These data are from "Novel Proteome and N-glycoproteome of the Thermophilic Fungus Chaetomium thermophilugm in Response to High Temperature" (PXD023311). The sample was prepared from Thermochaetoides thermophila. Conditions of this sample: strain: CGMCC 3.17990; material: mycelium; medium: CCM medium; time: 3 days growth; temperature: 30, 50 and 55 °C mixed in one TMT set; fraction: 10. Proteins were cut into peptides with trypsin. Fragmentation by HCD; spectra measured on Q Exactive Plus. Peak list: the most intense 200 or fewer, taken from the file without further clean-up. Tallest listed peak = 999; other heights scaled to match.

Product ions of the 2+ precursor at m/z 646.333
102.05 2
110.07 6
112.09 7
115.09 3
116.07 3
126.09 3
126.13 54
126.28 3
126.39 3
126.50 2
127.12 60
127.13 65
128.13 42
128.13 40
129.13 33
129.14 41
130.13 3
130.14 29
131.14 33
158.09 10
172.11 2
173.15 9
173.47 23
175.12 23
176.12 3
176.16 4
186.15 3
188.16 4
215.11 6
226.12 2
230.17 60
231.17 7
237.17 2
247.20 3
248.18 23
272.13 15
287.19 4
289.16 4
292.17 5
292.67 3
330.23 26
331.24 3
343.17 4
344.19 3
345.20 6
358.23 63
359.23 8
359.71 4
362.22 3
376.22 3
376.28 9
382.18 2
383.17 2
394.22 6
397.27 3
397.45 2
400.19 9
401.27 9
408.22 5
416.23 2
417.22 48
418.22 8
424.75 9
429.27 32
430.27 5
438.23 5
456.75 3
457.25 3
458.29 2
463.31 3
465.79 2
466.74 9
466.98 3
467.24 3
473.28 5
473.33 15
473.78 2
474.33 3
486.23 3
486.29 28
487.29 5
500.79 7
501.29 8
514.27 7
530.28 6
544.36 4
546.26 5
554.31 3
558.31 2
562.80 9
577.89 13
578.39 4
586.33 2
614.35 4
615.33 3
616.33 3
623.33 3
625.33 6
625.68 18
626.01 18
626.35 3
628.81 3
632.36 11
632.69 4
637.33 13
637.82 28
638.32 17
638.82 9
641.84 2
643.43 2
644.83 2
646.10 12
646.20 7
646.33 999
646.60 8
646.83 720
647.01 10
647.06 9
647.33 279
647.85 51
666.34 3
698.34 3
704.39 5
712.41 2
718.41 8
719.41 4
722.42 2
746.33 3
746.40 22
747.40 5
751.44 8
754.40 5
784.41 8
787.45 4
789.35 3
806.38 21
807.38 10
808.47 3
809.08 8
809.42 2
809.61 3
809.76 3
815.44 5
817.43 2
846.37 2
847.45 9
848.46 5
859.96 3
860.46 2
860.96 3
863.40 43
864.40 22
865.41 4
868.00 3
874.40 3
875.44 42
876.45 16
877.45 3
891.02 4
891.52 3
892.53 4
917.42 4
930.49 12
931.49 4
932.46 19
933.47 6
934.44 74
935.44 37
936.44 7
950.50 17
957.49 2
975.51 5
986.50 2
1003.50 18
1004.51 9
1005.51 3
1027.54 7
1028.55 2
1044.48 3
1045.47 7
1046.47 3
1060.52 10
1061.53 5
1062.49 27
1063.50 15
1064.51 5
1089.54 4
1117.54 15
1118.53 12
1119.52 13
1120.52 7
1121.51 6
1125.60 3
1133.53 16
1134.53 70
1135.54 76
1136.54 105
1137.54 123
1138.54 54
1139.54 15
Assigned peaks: y1 +R 175.12, y3 +GG 289.16, y5 +GA 417.22, y6 +E 546.26, y8 +PY 806.38, y9 +G 863.40, y10 +A 934.44, b1 +[TMT6plex]-Q 358.23, b2 +A 429.27, b3 +G 486.29, b5 +PY 746.40, b6 +E 875.44, b7 +G 932.46, b8 +A 1003.50, b9 +G 1060.52, b10 +G 1117.54, y1-NH3 158.09, y2-NH3 215.11, y3-NH3 272.13, y4-NH3 343.17, y5-NH3 400.19, y8-NH3 789.35, y9-NH3 846.37, a1 330.23, a2 401.27, a3 458.29, a5 718.41, a6 847.45, a8 975.51, prec-H2O^2 637.33, prec-NH3^2 637.82, prec^2 646.33, int AGP 226.12, immonium E 102.05, immonium R-NH3 112.09, cleaved tag 230.17, tag reporter 126.13, tag reporter 127.12, tag reporter 127.13, tag reporter 128.13, tag reporter 128.13, tag reporter 129.13, tag reporter 129.14, tag reporter 130.13, tag reporter 130.14, tag reporter 131.14, y1 isotope 176.12, cleaved tag isotope 231.17, a1 isotope 331.24, b1 isotope 359.23, y5 isotope 418.22, b2 isotope 430.27, b3 isotope 487.29, prec-NH3^2 isotope 638.32, prec-NH3^2 2nd isotope 638.82, prec^2 isotope 646.83, prec^2 2nd isotope 647.33, a5 isotope 719.41, b5 isotope 747.40, y8 isotope 807.38, a6 isotope 848.46, y9 isotope 864.40, y9 2nd isotope 865.41, b6 isotope 876.45, b6 2nd isotope 877.45, b7 isotope 933.47, y10 isotope 935.44, y10 2nd isotope 936.44, b8 isotope 1004.51, b8 2nd isotope 1005.51, b9 isotope 1061.53
Proposed sequence: [TMT6plex]-QAGPYEGAGGR
Certainty: near certain
PTMs: a TMT 6/10/11-plex tag on the N-terminus
Share of listed intensity explained: 74%
Backbone bonds with an ion: 9 of 10
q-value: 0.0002
Taxon: Chaetomium thermophilum